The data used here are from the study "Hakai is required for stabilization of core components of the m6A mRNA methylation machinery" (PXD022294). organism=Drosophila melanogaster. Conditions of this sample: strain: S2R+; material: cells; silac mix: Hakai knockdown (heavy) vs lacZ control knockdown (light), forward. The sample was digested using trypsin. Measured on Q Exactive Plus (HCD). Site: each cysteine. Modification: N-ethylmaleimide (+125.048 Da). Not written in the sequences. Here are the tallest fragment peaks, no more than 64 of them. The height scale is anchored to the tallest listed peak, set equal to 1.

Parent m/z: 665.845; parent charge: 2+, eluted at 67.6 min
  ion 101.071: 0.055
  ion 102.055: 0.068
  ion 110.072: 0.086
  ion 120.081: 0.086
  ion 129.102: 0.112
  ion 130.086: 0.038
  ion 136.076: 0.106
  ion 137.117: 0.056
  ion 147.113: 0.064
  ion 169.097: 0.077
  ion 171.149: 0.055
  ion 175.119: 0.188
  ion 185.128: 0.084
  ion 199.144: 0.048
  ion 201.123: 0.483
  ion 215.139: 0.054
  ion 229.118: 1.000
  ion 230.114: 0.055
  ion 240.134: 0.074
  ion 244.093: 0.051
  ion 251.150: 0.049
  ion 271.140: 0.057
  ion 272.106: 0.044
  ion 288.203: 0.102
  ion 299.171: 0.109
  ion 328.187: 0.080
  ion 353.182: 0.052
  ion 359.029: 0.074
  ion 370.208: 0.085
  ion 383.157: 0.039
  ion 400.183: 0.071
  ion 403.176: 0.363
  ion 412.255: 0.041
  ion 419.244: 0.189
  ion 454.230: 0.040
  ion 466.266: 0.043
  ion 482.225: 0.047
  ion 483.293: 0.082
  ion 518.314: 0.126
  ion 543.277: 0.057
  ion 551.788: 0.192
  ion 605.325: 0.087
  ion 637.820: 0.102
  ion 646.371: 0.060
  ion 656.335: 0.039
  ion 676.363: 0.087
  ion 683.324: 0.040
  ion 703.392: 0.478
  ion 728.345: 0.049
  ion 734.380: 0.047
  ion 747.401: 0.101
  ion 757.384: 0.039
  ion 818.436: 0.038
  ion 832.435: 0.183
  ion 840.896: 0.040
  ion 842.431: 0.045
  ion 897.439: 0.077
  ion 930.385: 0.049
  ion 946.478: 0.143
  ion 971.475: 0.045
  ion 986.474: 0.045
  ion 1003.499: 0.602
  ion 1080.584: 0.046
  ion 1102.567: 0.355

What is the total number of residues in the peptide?
The peptide is 12 residues long.

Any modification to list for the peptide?
No reportable modification.

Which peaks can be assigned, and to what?
101.071 immonium Q | 102.055 immonium E | 175.119 y(1) | 201.123 a(2) | 229.118 b(2) | 244.093 internal-NE | 271.140 internal-VGN | 288.203 y(2) | 328.187 b(3) | 400.183 internal-EVGN | 419.244 y(3) | 482.225 b(5)-NH3 | 518.314 y(4) | 543.277 y(10)-NH3²⁺ | 551.788 y(10)²⁺ | 646.371 y(5) | 703.392 y(6) | 832.435 y(7) | 946.478 y(8) | 986.474 y(9)-NH3 | 1003.499 y(9) | 1102.567 y(10)

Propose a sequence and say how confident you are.
VEVGNEGQVMLR - almost certain

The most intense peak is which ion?
That peak, m/z 229.118, is b(2): the first 2 residues (VE), charge 1+.